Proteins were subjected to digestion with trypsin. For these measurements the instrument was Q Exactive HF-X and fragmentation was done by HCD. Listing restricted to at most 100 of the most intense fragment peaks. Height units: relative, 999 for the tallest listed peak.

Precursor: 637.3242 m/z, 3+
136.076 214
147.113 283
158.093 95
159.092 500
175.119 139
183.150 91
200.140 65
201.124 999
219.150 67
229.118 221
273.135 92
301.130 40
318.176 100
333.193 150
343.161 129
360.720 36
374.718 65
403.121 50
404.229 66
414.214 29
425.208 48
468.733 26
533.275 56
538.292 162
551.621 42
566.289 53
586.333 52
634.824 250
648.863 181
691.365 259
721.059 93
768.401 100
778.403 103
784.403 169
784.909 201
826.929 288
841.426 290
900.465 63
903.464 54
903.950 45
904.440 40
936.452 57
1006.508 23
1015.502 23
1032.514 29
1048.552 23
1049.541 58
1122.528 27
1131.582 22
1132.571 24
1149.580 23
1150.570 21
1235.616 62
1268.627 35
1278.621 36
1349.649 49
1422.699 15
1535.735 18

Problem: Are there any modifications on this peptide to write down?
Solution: No modification to report.

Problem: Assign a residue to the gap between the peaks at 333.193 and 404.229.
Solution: gap=71.036; residue=alanine (A); residue mass=71.037

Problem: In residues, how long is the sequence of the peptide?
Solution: Residues: 15.

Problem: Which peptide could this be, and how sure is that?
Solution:
1. DLNWIHVRDVEEAWK: 99%

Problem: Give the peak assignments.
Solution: 147.113: y1 | 159.092: imm(W) | 201.124: a2 | 229.118: b2 | 273.135: int NW-CO | 301.130: int NW | 333.193: y2 | 343.161: b3 | 404.229: y3 | 414.214: int LNW | 533.275: y4 | 566.289: y9²⁺ | 634.824: y10²⁺ | 691.365: y11²⁺ | 784.403: y12²⁺ | 784.909: y12²⁺ M+1 | 841.426: y13²⁺ | 1032.514: y8 | 1131.582: y9 | 1149.580: b9 | 1268.627: y10

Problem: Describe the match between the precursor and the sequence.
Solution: Error in ppm: +1.3 (calculated m/z 637.3234).

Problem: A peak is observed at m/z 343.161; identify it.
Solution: Identity of m/z 343.161: b3 - the first 3 residues (DLN), charge 1+.

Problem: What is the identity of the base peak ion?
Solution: That's a2 at m/z 201.124, in other words the first 2 residues (DL), charge 1+, minus CO.